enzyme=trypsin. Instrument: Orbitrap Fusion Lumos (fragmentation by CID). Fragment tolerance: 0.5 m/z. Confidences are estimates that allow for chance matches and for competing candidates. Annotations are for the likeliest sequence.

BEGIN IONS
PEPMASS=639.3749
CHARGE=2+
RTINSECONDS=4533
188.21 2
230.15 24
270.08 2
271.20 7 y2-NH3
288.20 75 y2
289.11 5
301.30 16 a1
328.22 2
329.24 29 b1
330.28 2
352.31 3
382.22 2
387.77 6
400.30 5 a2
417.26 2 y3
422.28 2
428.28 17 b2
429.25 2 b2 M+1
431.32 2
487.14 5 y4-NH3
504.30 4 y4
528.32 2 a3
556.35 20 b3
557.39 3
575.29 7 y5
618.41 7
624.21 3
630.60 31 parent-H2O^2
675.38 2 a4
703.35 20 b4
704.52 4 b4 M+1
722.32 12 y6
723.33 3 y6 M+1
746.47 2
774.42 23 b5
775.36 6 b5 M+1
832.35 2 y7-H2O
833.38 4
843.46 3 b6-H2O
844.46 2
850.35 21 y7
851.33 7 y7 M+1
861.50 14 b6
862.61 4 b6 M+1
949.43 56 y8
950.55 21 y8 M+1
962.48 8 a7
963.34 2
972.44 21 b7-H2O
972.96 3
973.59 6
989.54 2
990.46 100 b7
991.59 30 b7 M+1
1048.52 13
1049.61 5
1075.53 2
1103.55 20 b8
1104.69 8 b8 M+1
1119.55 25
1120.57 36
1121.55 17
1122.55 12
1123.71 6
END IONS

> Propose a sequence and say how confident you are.
(+229.16)-VVQFASELR
Match probability: 99%
Alternative assignments: none close

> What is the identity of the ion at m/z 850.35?
The ion y7 gives the peak at m/z 850.35; it corresponds to the last 7 residues (QFASELR), charge 1+.

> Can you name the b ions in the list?
b1, b2, b3, b4, b5, b6, b7 and b8.

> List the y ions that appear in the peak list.
y2, y3, y4, y5, y6, y7 and y8.

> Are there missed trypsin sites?
None.